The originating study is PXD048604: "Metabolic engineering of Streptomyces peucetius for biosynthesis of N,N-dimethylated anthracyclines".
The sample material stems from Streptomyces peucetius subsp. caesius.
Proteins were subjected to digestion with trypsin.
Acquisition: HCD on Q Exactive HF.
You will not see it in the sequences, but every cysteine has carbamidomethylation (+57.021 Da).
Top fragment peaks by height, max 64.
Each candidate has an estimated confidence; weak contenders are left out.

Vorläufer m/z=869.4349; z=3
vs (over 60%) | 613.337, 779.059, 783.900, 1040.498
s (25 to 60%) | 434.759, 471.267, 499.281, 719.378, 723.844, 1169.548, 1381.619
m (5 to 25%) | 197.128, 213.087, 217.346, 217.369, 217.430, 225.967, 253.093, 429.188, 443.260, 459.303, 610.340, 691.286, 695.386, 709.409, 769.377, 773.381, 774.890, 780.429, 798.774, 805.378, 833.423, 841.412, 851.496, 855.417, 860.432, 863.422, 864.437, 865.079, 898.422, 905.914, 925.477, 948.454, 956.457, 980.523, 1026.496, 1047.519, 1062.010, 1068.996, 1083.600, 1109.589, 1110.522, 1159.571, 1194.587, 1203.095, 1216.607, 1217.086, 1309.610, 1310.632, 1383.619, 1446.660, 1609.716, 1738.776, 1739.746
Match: AAEPVARTEDEPDVEEAAVRPAQR
Estimated confidence: 0.90
Modifications: none | Calculated mass: 2605.2732 Da | Precursor error: +3.7 ppm | Backbone bonds with an ion: 10 of 23 | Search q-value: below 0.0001 | Order taken from the database: A1-E3, P4-R7, T8-E9, P12-D13, V14-E15, A17-R20, P21-Q23
Fragment matches: internal-PV = 197.128, internal-PD = 213.087, y_8++ = 434.759, y_4 = 471.267, y_9++ = 499.281, y_5-NH3 = 610.340, y_11++ = 613.337, b_7 = 695.386, y_6-NH3 = 709.409, y_13++ = 719.378, y_14-H2O++ = 774.890, y_21+++ = 779.059, y_14++ = 783.900, b_15++ = 805.378, y_15++ = 841.412, y_8-NH3 = 851.496, precursor-H2O+++ = 863.422, b_9 = 925.477, y_17++ = 956.457, y_9-NH3 = 980.523, b_10 = 1040.498, y_21-NH3++ = 1159.571, b_11 = 1169.548, b_23++ = 1216.607, b_13 = 1381.619, b_15 = 1609.716, b_16 = 1738.776